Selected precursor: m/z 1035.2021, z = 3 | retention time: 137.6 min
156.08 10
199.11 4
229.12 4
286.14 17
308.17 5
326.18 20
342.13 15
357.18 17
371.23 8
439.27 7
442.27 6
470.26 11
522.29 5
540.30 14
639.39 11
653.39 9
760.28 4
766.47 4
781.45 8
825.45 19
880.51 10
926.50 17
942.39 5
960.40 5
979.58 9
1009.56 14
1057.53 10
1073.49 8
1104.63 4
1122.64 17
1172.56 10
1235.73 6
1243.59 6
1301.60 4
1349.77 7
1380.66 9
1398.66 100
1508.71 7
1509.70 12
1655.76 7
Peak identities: 156.08 is y1 +H | 326.18 is y2 +K(ac) | 439.27 is y3 +I | 639.39 is y5 +SL | 825.45 is y7 +GE | 926.50 is y8 +T | 1057.53 is y9 +M | 1172.56 is y10 +D | 1301.60 is y11 +E | 1398.66 is y12 +P | 1655.76 is y14 +EQ | 286.14 is b3 +LGD | 470.26 is b5 +LA | 781.45 is b8 +PTL | 1009.56 is b10 +LD | 1122.64 is b11 +L | 1235.73 is b12 +L | 1349.77 is b13 +N | 308.17 is y2-H2O | 1380.66 is y12-H2O | 1508.71 is y13-H2O | 1509.70 is y13-NH3 | 1104.63 is b11-H2O | 442.27 is a5 | 199.11 is int. PT | 229.12 is int. DL | 342.13 is int. PED | 357.18 is int. VEQ | 540.30 is int. PTLLD | 653.39 is int. PTLLDL
Match: LGDLAPTLLDLLNVEQPEDMTGESLIK(ac)H - 90%
Mods: acetylation on K27; Molecular formula: C136H223N33O47S; Calculated monoisotopic mass: 3102.5795 Da; Precursor error: +1.6 ppm; Explained intensity: 86%; Precursor neutral mass: 3102.584 Da; Residues the ladder does not order: L1-D3, L4-A5, P6-L8, L9-D10, E15-Q16, G22-E23, S24-L25

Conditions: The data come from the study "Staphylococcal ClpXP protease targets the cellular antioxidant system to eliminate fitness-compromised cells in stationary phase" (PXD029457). This one is from Staphylococcus aureus. Protease: trypsin. MS used: Orbitrap Fusion Lumos.